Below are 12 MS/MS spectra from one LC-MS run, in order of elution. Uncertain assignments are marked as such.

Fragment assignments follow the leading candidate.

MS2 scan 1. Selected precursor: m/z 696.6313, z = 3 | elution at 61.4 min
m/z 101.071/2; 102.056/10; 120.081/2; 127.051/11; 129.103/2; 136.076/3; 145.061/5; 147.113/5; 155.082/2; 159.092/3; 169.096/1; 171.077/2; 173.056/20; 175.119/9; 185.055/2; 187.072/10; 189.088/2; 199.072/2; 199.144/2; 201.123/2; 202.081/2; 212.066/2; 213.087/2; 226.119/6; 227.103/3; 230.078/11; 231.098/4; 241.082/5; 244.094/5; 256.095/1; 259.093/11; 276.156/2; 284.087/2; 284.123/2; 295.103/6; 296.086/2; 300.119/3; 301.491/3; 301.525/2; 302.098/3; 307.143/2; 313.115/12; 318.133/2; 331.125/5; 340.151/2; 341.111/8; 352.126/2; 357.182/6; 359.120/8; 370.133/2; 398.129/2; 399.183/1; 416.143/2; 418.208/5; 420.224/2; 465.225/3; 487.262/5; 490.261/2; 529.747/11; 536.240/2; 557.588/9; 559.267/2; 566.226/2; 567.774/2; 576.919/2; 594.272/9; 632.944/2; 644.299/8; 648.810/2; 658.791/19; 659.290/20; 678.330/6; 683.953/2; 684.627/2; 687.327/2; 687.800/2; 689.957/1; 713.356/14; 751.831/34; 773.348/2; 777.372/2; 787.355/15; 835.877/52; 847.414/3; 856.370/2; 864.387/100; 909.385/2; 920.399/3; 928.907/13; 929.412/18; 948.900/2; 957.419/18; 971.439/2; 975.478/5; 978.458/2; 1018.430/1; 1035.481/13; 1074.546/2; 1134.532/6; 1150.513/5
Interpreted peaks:
y1: 175.119
y4: 418.208
y6: 644.299
y7: 773.348
y8++: 465.225
y9++: 529.747
y10++: 594.272
y11++: 658.791
y12++: 751.831
y13++: 787.355
y14++: 835.877
y15++: 864.387
y16++: 928.907
y17++: 957.419
b2: 173.056
b3: 230.078
b4: 359.120
b5: 416.143
y16-NH3++: 920.399
y17-NH3++: 948.900
b3-H2O: 212.066
b4-H2O: 341.111
b5-H2O: 398.129
b7-H2O: 566.226
a2: 145.061
a3: 202.081
a4: 331.125
precursor-H2O+++: 689.957
int. GP: 155.082
int. PA: 169.096
int. GE: 187.072
int. GPA: 226.119
int. EP: 227.103
int. EE-CO: 231.098
int. EE-H2O: 241.082
int. GEG: 244.094
int. EE: 259.093
int. DGE-H2O: 284.087
int. EGP: 284.123
int. DGE: 302.098
immonium E: 102.056
immonium W: 159.092
y11++ isotope: 659.290
y16++ isotope: 929.412
Call: GDGEGPAWEEEREPEGGER picked at isotope +2
Estimated confidence: 0.99
Monoisotopic mass: 2084.8672 Da

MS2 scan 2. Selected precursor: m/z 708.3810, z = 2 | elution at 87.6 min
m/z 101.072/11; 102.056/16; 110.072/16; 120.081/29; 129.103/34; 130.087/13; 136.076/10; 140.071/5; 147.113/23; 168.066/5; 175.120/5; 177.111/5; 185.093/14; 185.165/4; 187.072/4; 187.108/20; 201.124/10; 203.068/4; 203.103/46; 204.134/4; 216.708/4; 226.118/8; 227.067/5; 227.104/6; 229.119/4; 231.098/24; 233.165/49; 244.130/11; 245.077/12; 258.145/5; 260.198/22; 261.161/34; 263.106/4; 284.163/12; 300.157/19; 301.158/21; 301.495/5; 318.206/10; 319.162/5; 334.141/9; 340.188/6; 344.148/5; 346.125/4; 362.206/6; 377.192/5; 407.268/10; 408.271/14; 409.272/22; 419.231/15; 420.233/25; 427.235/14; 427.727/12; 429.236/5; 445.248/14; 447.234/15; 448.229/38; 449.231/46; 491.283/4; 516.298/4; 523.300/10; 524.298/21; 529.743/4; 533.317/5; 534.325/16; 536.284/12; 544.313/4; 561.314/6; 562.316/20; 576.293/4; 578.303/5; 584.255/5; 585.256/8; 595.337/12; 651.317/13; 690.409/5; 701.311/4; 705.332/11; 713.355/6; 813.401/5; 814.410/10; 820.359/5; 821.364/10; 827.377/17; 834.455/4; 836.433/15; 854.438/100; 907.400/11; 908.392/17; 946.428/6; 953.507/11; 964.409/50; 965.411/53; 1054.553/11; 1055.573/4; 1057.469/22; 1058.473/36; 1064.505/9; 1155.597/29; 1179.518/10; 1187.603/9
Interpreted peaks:
y1: 147.113
y2: 204.134
y3: 319.162
y8: 854.438
y8++: 427.727
y9: 953.507
y10: 1054.553
y11: 1155.597
y11++: 578.303
b2: 261.161
b3: 362.206
b5: 562.316
y1-H2O: 129.103
y1-NH3: 130.087
y2-NH3: 187.108
y8-H2O: 836.433
b4-H2O: 445.248
b5-H2O: 544.313
a2: 233.165
int. PTSHL: 536.284
immonium H: 110.072
immonium F: 120.081
Call: FITTVPTSHLDGK
Estimated confidence: 0.99
Monoisotopic mass: 1414.7456 Da

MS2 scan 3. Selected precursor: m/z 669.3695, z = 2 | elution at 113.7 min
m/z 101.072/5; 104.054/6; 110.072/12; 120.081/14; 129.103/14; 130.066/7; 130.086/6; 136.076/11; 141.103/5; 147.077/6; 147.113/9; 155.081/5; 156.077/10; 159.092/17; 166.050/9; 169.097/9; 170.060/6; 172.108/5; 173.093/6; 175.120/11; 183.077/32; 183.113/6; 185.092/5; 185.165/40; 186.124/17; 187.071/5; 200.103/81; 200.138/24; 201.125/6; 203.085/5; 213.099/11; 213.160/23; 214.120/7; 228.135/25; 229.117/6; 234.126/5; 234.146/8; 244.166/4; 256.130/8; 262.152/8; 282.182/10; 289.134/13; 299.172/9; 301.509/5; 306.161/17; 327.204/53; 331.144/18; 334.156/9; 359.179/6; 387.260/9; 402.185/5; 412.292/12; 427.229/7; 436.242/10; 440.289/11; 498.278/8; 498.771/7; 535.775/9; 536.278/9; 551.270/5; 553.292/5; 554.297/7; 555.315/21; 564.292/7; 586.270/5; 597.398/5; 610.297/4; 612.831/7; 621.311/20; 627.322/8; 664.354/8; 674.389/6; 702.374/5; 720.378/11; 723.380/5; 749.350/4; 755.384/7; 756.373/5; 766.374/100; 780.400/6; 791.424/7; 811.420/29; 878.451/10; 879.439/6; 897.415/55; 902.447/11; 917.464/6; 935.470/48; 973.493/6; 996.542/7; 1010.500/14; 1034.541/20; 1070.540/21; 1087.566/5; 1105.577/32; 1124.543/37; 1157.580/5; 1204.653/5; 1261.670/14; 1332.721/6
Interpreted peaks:
y1: 147.113
y2: 234.146
y4: 436.242
y5: 551.270
y6: 664.354
y7: 811.420
y8: 996.542
y8++: 498.771
y9++: 555.315
y10++: 612.831
b2: 229.117
b5: 674.389
y1-H2O: 129.103
y1-NH3: 130.086
b9-NH3: 1087.566
a2: 201.125
immonium F: 120.081
Call: IDLK[Carbamidomethyl]FIDTTSK
Estimated confidence: 0.40
Other candidates: another sequence or form (confidence 0.60)

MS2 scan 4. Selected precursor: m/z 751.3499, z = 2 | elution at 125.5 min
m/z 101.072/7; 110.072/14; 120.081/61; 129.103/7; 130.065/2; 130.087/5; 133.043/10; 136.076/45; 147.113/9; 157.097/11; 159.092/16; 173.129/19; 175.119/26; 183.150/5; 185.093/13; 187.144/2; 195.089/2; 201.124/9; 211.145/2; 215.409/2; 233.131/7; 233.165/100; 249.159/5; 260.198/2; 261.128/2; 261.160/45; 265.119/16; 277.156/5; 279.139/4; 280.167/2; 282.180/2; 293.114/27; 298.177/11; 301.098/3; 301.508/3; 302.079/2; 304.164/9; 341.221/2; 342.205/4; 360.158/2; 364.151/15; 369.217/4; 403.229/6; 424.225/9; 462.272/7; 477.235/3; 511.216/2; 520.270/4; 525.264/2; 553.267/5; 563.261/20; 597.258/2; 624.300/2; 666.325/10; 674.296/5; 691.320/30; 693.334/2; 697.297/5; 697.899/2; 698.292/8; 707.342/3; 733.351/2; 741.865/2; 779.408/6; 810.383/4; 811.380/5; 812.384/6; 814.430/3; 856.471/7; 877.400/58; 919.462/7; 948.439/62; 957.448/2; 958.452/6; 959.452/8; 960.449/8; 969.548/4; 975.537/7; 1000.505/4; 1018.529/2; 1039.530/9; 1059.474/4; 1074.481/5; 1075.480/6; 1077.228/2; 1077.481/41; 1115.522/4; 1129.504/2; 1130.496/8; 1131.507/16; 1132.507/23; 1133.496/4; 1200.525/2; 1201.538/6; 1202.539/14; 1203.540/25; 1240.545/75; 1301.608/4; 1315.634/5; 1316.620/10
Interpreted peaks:
y1: 175.119
y2: 304.164
y3: 403.229
y4: 563.261
y5: 691.320
y6: 877.400
y7: 948.439
y8: 1077.481
y9: 1240.545
b2: 261.160
b3: 424.225
b4: 553.267
b5: 624.300
b6: 810.383
y5-NH3: 674.296
y8-H2O: 1059.474
a2: 233.165
int. IY-CO: 249.159
int. YE-CO: 265.119
int. IY: 277.156
int. YE: 293.114
int. YEA: 364.151
int. IYEA: 477.235
immonium Q: 101.072
immonium F: 120.081
immonium C(cam): 133.043
immonium Y: 136.076
immonium W: 159.092
b6 isotope: 811.380
Call: FIYEAWQC[Carbamidomethyl]VER picked at isotope +1
Estimated confidence: 0.99
Monoisotopic mass: 1499.6867 Da

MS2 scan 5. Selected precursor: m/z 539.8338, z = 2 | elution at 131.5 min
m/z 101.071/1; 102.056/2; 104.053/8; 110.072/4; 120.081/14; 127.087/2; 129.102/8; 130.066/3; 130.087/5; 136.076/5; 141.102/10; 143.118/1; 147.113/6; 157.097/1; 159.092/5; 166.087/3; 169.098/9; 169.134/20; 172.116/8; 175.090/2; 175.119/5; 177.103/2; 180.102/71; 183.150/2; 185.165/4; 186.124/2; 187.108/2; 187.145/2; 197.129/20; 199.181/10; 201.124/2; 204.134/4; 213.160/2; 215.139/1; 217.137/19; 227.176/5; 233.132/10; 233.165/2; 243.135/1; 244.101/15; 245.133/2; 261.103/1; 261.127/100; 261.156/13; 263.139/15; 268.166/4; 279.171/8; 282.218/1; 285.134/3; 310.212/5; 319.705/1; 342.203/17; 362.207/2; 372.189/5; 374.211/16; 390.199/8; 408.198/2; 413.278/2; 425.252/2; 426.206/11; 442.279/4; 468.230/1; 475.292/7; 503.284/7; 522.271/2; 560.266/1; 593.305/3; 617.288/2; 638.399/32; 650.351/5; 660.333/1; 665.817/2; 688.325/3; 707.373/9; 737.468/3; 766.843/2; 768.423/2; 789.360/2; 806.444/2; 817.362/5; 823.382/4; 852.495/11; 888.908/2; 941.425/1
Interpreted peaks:
y1: 175.119
y4: 442.279
y6: 638.399
y6++: 319.705
y7: 737.468
y8: 852.495
b2: 227.176
b3: 342.203
y4-NH3: 425.252
a2: 199.181
Call: LLDVPVPVAR
Estimated confidence: 0.65
Other candidates: another sequence or form (confidence 0.35)

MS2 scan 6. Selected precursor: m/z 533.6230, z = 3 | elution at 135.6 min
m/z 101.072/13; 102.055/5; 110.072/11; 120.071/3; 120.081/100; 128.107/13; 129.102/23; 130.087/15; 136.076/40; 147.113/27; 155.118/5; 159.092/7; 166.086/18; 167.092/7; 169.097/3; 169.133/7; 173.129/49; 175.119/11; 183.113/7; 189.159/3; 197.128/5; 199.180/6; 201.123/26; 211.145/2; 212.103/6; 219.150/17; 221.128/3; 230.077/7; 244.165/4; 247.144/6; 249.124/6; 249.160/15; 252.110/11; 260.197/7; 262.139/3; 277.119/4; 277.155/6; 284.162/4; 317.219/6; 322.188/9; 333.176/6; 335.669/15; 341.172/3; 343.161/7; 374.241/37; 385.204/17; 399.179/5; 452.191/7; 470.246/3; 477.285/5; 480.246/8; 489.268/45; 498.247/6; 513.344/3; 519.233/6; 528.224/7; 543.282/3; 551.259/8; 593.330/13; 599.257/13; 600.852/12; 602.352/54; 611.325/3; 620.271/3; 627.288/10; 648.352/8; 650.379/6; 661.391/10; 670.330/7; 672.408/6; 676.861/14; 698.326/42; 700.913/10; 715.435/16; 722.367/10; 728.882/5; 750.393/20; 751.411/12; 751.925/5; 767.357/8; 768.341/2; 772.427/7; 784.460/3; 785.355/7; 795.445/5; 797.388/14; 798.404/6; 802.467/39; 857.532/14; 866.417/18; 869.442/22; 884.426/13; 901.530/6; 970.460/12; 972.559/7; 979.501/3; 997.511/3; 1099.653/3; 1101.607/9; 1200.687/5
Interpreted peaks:
y1: 147.113
y2: 260.197
y3: 317.219
y4: 374.241
y5: 489.268
y6: 602.352
y7: 715.435
y8: 802.467
y9: 901.530
y11: 1101.607
y12++: 648.352
y13++: 676.861
y14++: 750.393
b2: 247.144
b4: 498.247
b5: 627.288
b6: 698.326
b7: 797.388
b8: 884.426
b9: 997.511
b13++: 670.330
y1-H2O: 129.102
y1-NH3: 130.087
y8-H2O: 784.460
b8-H2O: 866.417
b9-H2O: 979.501
a2: 219.150
int. SL-CO: 173.129
int. SL-H2O: 183.113
int. SL: 201.123
int. DGG: 230.077
int. GH[Carbamidomethyl]: 252.110
int. LDGG: 343.161
int. FGH[Carbamidomethyl]: 399.179
int. GH[Carbamidomethyl]EA: 452.191
immonium E: 102.055
immonium H: 110.072
immonium F: 120.081
Call: VFGH[Carbamidomethyl]EAVSLLDGGLK
Estimated confidence: 0.90
Monoisotopic mass: 1597.8464 Da

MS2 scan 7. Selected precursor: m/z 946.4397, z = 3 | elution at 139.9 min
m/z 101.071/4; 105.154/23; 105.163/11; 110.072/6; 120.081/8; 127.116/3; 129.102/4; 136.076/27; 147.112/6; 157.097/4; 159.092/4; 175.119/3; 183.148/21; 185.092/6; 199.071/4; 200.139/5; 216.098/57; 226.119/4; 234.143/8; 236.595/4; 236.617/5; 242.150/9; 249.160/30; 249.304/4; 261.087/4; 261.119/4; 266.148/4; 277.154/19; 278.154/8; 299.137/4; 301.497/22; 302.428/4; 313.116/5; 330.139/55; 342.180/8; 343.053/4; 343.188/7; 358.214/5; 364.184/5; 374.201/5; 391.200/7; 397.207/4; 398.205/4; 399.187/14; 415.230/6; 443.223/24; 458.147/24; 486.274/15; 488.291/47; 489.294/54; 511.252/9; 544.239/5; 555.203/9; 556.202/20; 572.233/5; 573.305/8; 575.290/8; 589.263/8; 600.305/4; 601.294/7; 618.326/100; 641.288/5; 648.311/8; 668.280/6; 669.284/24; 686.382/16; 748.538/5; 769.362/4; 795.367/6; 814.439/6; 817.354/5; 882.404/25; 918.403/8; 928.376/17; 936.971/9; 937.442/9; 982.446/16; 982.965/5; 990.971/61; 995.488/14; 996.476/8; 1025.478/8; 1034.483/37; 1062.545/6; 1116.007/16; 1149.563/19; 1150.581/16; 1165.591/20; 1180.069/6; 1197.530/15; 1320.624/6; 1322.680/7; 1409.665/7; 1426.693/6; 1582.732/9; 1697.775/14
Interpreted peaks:
y1: 147.112
y2: 234.143
y3: 397.207
y4: 511.252
y5: 648.311
y6: 795.367
y7: 882.404
y8: 995.488
y10: 1165.591
y14: 1582.732
y15: 1697.775
y18++: 990.971
y19++: 1034.483
y20++: 1116.007
y21++: 1197.530
b2: 216.098
b3: 330.139
b4: 443.223
b6: 769.362
y1-H2O: 129.102
y18-NH3++: 982.446
y19-H2O++: 1025.478
b2-NH3: 199.071
b3-NH3: 313.116
b5-NH3: 589.263
a4: 415.230
int. PSVD: 399.187
immonium H: 110.072
immonium F: 120.081
immonium Y: 136.076
Call: TNNLYYSPSVDSSNEGLLSFHNYSK picked at isotope +1
Estimated confidence: 0.99
Monoisotopic mass: 2835.2988 Da

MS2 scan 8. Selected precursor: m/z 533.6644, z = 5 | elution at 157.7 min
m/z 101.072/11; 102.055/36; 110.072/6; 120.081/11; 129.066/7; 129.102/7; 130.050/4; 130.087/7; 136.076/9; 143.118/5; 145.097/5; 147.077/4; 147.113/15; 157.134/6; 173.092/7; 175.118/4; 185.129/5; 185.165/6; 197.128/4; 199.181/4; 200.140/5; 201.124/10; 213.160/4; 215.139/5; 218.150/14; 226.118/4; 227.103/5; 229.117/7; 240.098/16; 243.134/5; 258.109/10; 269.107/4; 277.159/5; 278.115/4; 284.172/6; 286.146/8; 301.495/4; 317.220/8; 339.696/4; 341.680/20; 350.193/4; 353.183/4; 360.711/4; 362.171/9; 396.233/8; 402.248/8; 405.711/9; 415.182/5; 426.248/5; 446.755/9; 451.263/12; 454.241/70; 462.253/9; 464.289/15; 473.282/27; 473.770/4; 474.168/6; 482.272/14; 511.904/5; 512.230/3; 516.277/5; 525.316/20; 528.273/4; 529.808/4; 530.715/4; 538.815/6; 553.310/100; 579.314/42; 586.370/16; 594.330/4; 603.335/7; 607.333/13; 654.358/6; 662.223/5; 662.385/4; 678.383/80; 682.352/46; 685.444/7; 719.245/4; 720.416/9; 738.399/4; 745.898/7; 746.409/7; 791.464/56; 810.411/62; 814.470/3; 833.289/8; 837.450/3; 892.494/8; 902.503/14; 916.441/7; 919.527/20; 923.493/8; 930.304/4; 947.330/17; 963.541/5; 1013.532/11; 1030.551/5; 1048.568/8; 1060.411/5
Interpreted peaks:
y1: 147.113
y2: 284.172
y5: 607.333
y6: 720.416
y6++: 360.711
y7++: 396.233
y8: 892.494
y8++: 446.755
y9: 963.541
y9++: 482.272
y10++: 538.815
y11++: 603.335
y14++: 745.898
b2: 269.107
b5: 662.223
b6: 719.245
b7: 833.289
b8: 947.330
b8++: 474.168
b9: 1060.411
b9++: 530.715
y1-H2O: 129.102
y1-NH3: 130.087
y10-H2O++: 529.808
y11-H2O++: 594.330
b8-NH3: 930.304
int. DGLE: 415.182
immonium E: 102.055
immonium H: 110.072
immonium Y: 136.076
Call: MHDYDGNNLLDGLELATAISHVHK picked at isotope +1
Estimated confidence: 0.99
Monoisotopic mass: 2662.2809 Da

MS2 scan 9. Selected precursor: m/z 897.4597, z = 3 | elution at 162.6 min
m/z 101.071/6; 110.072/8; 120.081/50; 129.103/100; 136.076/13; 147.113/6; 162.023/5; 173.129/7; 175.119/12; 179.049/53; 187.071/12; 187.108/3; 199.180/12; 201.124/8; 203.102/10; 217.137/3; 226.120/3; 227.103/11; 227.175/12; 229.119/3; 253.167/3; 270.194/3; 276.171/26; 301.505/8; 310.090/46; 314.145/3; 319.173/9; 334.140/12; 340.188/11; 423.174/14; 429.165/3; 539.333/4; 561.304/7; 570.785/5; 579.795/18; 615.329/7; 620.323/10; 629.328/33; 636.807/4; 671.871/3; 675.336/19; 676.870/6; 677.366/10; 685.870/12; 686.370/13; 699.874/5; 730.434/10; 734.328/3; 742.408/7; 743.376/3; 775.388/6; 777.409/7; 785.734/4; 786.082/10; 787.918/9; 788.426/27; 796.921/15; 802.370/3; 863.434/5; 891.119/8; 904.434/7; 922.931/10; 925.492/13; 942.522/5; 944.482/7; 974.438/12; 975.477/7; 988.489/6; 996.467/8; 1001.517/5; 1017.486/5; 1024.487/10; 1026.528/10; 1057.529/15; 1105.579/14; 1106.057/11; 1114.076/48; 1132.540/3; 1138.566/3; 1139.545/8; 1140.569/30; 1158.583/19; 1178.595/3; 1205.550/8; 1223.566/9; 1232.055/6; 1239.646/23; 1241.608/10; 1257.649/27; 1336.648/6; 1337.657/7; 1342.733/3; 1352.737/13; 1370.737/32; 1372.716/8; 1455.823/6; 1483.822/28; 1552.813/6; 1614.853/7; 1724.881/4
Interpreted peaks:
y1: 175.119
y3: 319.173
y5: 561.304
y6: 675.336
y7: 788.426
y8: 925.492
y9: 1026.528
y10: 1140.569
y10++: 570.785
y11: 1239.646
y11++: 620.323
y12: 1352.737
y12++: 676.870
y14: 1552.813
y16: 1724.881
y17++: 944.482
y20++: 1114.076
b2: 187.071
b3: 334.140
b11: 1223.566
b12: 1336.648
b23++: 1257.649
y20-NH3++: 1105.579
b11-H2O: 1205.550
precursor-NH3+++: 891.119
int. PEL: 340.188
immonium H: 110.072
immonium F: 120.081
immonium Y: 136.076
y12++ isotope: 677.366
b12 isotope: 1337.657
Call: DAFKPELYGDSIIVNTHINLEGSR picked at isotope +2
Estimated confidence: 0.99
Monoisotopic mass: 2687.3555 Da

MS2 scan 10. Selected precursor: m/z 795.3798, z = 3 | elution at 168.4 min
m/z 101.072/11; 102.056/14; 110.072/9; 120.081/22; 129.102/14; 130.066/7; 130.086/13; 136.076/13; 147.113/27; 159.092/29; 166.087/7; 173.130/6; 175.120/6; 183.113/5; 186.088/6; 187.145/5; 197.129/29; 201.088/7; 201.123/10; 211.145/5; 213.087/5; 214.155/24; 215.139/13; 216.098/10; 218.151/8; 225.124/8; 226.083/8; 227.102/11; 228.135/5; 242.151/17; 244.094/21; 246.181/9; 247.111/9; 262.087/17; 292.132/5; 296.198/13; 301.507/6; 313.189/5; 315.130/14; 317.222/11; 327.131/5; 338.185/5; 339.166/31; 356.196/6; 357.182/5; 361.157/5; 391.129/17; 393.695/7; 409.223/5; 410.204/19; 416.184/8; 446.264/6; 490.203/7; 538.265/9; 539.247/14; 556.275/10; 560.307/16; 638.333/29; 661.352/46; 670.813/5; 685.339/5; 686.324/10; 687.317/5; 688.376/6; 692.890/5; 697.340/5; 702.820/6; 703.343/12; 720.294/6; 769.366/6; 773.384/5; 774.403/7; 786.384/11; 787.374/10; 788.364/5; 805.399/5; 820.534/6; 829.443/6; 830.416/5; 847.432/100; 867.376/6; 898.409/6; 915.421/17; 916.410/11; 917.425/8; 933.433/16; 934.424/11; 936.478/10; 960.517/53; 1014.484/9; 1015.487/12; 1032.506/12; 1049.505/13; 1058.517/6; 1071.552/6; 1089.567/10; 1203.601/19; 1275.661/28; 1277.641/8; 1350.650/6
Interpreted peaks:
y1: 147.113
y2: 246.181
y3: 317.222
y4: 446.264
y5: 560.307
y6: 661.352
y7: 847.432
y8: 960.517
y9: 1089.567
y10: 1203.601
y11: 1350.650
b2: 242.151
b3: 356.196
b5: 556.275
b6: 703.343
b8: 933.433
b9: 1032.506
y1-H2O: 129.102
y1-NH3: 130.086
y7-NH3: 830.416
y9-H2O: 1071.552
b2-NH3: 225.124
b3-H2O: 338.185
b3-NH3: 339.166
b4-H2O: 409.223
b4-NH3: 410.204
b5-H2O: 538.265
b5-NH3: 539.247
b6-H2O: 685.339
b6-NH3: 686.324
b7-H2O: 786.384
b7-NH3: 787.374
b8-H2O: 915.421
b8-NH3: 916.410
b9-H2O: 1014.484
b9-NH3: 1015.487
a1: 101.072
a2: 214.155
precursor-CH4SO+++: 773.384
int. NA: 186.088
int. AE: 201.088
int. TN: 216.098
int. NE-H2O: 226.083
int. LN: 228.135
int. NE: 244.094
int. VM[Oxidation]: 247.111
int. M[Oxidation]N: 262.087
int. NAE: 315.130
int. VM[Oxidation]N: 361.157
int. M[Oxidation]NE: 391.129
immonium E: 102.056
immonium F: 120.081
immonium W: 159.092
Call: QLNAEFTEVM[Oxidation]NEIWTNEAVK picked at isotope +2
Estimated confidence: 0.99
Monoisotopic mass: 2381.1209 Da

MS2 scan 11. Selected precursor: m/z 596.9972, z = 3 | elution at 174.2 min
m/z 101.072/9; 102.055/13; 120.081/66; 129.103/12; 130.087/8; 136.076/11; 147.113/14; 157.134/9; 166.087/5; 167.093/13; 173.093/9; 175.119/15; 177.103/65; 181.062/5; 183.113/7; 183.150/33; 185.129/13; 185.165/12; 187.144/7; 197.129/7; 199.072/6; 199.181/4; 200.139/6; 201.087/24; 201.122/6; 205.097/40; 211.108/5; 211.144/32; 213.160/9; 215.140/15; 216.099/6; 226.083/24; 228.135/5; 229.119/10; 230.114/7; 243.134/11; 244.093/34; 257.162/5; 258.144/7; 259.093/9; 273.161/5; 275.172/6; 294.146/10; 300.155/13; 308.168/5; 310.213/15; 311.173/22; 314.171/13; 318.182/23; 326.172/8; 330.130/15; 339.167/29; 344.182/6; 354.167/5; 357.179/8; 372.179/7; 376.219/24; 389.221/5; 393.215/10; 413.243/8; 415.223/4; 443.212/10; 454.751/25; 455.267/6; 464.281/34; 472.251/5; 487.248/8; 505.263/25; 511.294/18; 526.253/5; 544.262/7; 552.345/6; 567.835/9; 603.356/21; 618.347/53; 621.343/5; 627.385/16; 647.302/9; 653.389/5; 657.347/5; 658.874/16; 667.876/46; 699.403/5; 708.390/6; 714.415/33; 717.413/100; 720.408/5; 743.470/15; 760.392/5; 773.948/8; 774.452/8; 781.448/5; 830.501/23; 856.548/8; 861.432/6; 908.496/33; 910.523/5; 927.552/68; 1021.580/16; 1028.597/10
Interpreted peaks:
y1: 147.113
y2: 275.172
y3: 376.219
y4: 505.263
y5: 618.347
y6: 717.413
y7: 830.501
y8: 927.552
y8++: 464.281
y9: 1028.597
b2: 205.097
b3: 318.182
b4: 389.221
b6: 647.302
b7: 760.392
b8: 861.432
y1-H2O: 129.103
y1-NH3: 130.087
y2-H2O: 257.162
y2-NH3: 258.144
y4-H2O: 487.248
y6-H2O: 699.403
y8-NH3: 910.523
a2: 177.103
int. LA-CO: 157.134
int. AE-CO: 173.093
int. PL-CO: 183.150
int. LA: 185.129
int. LV-CO: 185.165
int. LT-CO: 187.144
int. LT-H2O: 197.129
int. AE: 201.087
int. PL: 211.144
int. LV: 213.160
int. LT: 215.140
int. TQ: 230.114
int. EL: 243.134
int. EE: 259.093
int. PLV: 310.213
int. LAE: 314.171
int. ELT-H2O: 326.172
int. AEE: 330.130
int. ELT: 344.182
int. EEL-H2O: 354.167
int. EEL: 372.179
int. LAEE: 443.212
int. PLVLET: 653.389
immonium Q: 101.072
immonium E: 102.055
immonium F: 120.081
Call: GFLAEELTPLVLETQK picked at isotope +1
Estimated confidence: 0.99
Monoisotopic mass: 1786.9717 Da

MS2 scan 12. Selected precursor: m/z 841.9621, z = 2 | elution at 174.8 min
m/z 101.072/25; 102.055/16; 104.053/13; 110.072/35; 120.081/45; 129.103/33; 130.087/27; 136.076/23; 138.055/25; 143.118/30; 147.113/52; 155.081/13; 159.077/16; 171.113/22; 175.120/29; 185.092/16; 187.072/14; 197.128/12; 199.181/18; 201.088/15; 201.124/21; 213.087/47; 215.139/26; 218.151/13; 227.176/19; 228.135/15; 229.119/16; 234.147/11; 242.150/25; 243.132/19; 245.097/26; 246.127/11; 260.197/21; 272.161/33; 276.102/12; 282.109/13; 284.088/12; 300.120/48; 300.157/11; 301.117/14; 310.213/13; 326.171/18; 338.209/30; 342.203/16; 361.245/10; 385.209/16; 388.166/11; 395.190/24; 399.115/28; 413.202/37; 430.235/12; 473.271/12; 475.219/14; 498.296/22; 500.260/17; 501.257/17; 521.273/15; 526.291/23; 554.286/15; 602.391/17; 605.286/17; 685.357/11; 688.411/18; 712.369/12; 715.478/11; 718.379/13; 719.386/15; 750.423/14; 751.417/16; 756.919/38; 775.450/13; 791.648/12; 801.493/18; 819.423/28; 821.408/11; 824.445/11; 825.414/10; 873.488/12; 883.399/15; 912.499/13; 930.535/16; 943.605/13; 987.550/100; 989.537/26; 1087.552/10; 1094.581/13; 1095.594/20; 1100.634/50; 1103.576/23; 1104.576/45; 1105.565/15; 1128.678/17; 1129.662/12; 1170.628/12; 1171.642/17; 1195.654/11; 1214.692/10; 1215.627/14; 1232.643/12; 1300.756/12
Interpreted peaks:
y1: 147.113
y2: 218.151
y6: 688.411
y7: 801.493
y8: 930.535
y9: 987.550
y10: 1100.634
y12: 1300.756
y14++: 756.919
b2: 171.113
y1-H2O: 129.103
y1-NH3: 130.087
y2-NH3: 201.124
a2: 143.118
int. PDS-H2O: 282.109
int. PDS: 300.120
int. LGE: 300.157
int. PDSL: 413.202
int. PDSLL: 526.291
immonium Q: 101.072
immonium E: 102.055
Call: AVPDSLLGELTQQLAK
Estimated confidence: 0.90
Monoisotopic mass: 1681.9251 Da

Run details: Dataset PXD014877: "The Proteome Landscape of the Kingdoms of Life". Experimental condition: organism: Gallus gallus; fraction: high-pH fraction 7. Peptides were generated by digestion with trypsin. Fragmentation by HCD; spectra measured on Q Exactive.